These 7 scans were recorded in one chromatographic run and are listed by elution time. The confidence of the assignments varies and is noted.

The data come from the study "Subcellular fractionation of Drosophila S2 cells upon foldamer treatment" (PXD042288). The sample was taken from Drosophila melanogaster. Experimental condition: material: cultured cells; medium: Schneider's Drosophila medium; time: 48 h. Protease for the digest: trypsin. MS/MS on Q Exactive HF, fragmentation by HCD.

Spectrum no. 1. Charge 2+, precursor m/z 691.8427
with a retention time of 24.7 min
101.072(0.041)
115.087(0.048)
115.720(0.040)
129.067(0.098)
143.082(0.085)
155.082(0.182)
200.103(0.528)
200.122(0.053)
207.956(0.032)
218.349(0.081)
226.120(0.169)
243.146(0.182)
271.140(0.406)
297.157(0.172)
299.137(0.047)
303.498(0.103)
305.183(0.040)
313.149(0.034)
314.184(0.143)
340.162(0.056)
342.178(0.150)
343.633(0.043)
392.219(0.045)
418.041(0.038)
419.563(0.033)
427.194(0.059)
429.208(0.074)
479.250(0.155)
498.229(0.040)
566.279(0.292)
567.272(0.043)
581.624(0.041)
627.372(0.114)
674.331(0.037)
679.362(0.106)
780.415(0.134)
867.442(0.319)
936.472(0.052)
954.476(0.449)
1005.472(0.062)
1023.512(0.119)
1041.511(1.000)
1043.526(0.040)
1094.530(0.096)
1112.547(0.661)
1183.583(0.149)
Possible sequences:
1) GAAAASSSTISSSSAK (99%)
Formula: C54H95N17O25
Protein match: Nuclear autoantigenic sperm protein homolog (Nasp, Q9I7K6)
Measured neutral mass: 1381.671 Da
What each peak is: a2 (101.072) | AA-CO internal (115.087) | b2 (129.067) | AA internal (143.082) | b3 (200.103) | a4 (243.146) | b4 (271.140) | y3 (305.183) | a5 (314.184) | b5 (342.178) | y4 (392.219) | b6 (429.208) | y5 (479.250) | b7-H2O (498.229) | y6 (566.279) | y7 (679.362) | y8 (780.415) | y9 (867.442) | y10-H2O (936.472) | y10 (954.476) | y11-H2O (1023.512) | y11 (1041.511) | y12-H2O (1094.530) | y12 (1112.547) | y13 (1183.583)

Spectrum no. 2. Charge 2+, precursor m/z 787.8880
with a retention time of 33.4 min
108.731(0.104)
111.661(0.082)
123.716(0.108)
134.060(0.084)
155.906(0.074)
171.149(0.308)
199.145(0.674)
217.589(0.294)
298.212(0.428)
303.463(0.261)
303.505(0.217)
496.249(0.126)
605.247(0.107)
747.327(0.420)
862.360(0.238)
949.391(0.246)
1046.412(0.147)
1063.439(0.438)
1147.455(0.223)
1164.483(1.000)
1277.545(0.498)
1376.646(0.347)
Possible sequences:
1) VVVLTNSDGEEQ(deam)QR (55%)
2) VVVLTNSDGEEQQ(deam)R (40%)
The site of the modification is ambiguous.
Protein match: E1 ubiquitin-activating enzyme (Uba1, Q8T0L3)
Measured neutral mass: 1573.761 Da
What each peak is (first sequence): a2 (171.149) | b2 (199.145) | b3 (298.212) | y6 (747.327) | y7 (862.360) | y8 (949.391) | y9-NH3 (1046.412) | y9 (1063.439) | y10-NH3 (1147.455) | y10 (1164.483) | y11 (1277.545) | y12 (1376.646)

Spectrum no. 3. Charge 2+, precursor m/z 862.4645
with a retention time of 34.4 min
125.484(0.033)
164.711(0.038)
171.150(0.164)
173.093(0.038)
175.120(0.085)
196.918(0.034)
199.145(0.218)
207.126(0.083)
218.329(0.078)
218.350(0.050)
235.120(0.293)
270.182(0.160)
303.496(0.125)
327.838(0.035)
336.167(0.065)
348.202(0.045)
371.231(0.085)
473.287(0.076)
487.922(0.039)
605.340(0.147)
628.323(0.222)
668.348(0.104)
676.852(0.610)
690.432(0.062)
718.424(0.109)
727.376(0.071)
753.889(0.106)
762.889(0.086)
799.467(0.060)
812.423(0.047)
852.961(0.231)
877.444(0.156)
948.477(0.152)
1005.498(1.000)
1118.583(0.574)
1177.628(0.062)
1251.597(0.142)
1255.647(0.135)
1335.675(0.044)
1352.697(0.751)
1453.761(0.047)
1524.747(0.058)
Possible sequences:
1) VVATPHLGASTSEAQVR at M+1 (99%)
Formula: C73H123N23O25
Protein match: GH03305p (Phgdh, Q9VKI8)
Measured neutral mass: 1722.914 Da (M+1 peak)
What each peak is: a2 (171.150) | AT internal (173.093) | y1 (175.120) | b2 (199.145) | PH-CO internal (207.126) | PH internal (235.120) | b3 (270.182) | TPH internal (336.167) | PHL internal (348.202) | b4 (371.231) | y4 (473.287) | b6 (605.340) | y12^2+ (628.323) | y13-NH3^2+ (668.348) | y13^2+ (676.852) | a7 (690.432) | b7 (718.424) | y14^2+ (727.376) | y15-H2O^2+ (753.889) | y15^2+ (762.889) | y16^2+ (812.423) | p-H2O^2+ (852.961) | y8 (877.444) | y9 (948.477) | y10 (1005.498) | y11 (1118.583) | y12 (1255.647) | y13-NH3 (1335.675) | y13 (1352.697) | y14 (1453.761)

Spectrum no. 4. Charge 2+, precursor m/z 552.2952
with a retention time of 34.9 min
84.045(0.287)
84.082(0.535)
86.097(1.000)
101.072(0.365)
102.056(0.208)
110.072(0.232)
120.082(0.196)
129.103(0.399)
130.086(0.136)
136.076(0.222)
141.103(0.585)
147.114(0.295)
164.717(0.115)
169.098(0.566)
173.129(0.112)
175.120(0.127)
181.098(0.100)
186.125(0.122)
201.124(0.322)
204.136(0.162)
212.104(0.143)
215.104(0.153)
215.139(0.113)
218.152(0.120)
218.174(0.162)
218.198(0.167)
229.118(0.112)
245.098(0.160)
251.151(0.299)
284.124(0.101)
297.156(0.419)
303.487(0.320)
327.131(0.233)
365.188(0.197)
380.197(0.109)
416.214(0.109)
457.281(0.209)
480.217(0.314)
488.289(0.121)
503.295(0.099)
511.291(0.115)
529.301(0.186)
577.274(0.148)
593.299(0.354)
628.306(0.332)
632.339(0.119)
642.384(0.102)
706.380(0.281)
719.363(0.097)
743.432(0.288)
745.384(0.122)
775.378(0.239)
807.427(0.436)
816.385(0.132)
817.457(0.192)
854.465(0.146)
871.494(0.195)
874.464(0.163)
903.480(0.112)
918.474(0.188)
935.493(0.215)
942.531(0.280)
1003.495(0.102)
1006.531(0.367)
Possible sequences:
1) PAQTLLDM(ox)AK (99%)
Formula: C47H82N12O16S
Protein match: Trifunctional enzyme subunit alpha, mitochondrial (Mtpalpha, Q9V397)
Measured neutral mass: 1102.576 Da
What each peak is: immonium Q-NH3 (84.045) | immonium K-NH3 (84.082) | immonium L/I (86.097) | immonium Q (101.072) | y1-H2O (129.103) | y1-NH3 (130.086) | a2 (141.103) | y1 (147.114) | b2 (169.098) | y2-NH3 (201.124) | TL internal (215.139) | y2 (218.152) | LD internal (229.118) | b3 (297.156) | y3 (365.188) | b4-H2O (380.197) | y4-CH4SO (416.214) | y4 (480.217) | b5 (511.291) | y5-CH4SO (529.301) | y5 (593.299) | y6-CH4SO (642.384) | y6 (706.380) | y7-CH4SO (743.432) | y7 (807.427) | y8-CH4SO (871.494) | y8-NH3 (918.474) | y8 (935.493) | y9-CH4SO (942.531) | y9 (1006.531)

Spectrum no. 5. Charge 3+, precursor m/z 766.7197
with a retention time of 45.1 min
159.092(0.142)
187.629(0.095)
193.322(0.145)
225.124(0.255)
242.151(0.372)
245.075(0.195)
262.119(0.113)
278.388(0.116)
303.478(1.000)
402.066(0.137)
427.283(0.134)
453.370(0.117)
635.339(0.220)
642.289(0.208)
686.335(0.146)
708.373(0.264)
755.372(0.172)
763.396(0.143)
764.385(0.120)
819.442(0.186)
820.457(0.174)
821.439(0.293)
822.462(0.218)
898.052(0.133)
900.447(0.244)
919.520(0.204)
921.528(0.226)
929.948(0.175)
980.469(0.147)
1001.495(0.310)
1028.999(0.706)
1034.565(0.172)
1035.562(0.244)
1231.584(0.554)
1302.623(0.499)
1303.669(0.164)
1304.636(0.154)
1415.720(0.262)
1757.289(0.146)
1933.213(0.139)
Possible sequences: not identified
Measured neutral mass: 2297.137 Da

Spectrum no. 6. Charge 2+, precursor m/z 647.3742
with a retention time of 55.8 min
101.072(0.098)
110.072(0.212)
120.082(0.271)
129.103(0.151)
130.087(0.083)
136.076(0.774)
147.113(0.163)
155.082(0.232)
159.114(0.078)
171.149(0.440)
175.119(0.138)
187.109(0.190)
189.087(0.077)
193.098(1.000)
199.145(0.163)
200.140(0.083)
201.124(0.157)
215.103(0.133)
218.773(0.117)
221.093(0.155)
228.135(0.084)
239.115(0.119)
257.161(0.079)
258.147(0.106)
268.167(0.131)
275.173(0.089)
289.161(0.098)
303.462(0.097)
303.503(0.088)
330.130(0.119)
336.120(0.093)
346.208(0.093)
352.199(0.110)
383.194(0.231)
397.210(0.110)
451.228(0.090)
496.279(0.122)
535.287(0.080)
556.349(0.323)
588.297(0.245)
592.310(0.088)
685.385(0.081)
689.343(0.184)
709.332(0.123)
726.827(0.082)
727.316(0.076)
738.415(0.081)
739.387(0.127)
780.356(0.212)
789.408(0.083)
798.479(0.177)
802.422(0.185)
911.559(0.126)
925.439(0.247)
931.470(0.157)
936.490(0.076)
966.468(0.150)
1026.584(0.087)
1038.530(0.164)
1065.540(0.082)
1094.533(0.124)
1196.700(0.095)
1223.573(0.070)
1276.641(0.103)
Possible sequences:
1) PGLDLLEPIAQK (99%)
Formula: C59H100N14O18
Protein match: Rab GDP dissociation inhibitor (Gdi, Q24349)
Measured neutral mass: 1292.734 Da
What each peak is: immonium Q (101.072) | y1-H2O (129.103) | y1-NH3 (130.087) | y1 (147.113) | b2 (155.082) | y2-H2O (257.161) | y2-NH3 (258.147) | b3 (268.167) | y2 (275.173) | y3 (346.208) | b4 (383.194) | b5 (496.279) | y5 (556.349) | y6 (685.385) | b7 (738.415) | y7 (798.479) | y8 (911.559) | y9 (1026.584) | y11 (1196.700)

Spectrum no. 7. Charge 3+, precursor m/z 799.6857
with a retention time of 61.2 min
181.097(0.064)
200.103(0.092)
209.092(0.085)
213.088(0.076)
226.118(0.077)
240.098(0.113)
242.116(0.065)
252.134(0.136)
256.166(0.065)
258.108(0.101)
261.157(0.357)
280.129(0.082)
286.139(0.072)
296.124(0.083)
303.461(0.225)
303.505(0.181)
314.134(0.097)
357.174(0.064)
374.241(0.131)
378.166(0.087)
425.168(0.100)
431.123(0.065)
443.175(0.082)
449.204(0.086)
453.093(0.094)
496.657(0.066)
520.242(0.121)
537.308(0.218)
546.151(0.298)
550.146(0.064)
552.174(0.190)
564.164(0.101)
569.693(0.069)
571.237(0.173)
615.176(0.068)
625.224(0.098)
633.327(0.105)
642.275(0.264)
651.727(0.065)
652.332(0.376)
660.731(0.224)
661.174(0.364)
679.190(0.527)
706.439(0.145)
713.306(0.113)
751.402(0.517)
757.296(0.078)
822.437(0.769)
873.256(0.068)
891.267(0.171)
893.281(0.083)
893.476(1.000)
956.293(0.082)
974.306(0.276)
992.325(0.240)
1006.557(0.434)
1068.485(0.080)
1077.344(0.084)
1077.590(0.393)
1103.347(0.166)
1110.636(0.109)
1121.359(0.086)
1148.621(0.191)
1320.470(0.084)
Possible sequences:
1) EPAC[+47.9847]DDPDTEQAALAAVDYINK (40%)
2) another sequence or form (60%)
Measured neutral mass: 2396.035 Da
What each peak is: QA internal (200.103) | b2-H2O (209.092) | DP internal (213.088) | EQ-H2O internal (240.098) | AAL internal (256.166) | EQ internal (258.108) | y2 (261.157) | b3-H2O (280.129) | AVD internal (286.139) | PDT-H2O internal (296.124) | PDT internal (314.134) | y3 (374.241) | VDY internal (378.166) | b4-H2O (431.123) | AVDY internal (449.204) | AC[+47.9847]DD internal (453.093) | y4 (537.308) | b5-H2O (546.151) | PAC[+47.9847]DD internal (550.146) | b5 (564.164) | PDTEQ internal (571.237) | PDTEQA internal (642.275) | y5 (652.332) | b6-H2O (661.174) | b6 (679.190) | y6 (751.402) | y7 (822.437) | b8-H2O (873.256) | b8 (891.267) | y8 (893.476) | b9-H2O (974.306) | b9 (992.325) | y9 (1006.557) | y10 (1077.590) | b10-H2O (1103.347) | b10 (1121.359) | y11 (1148.621) | b12 (1320.470)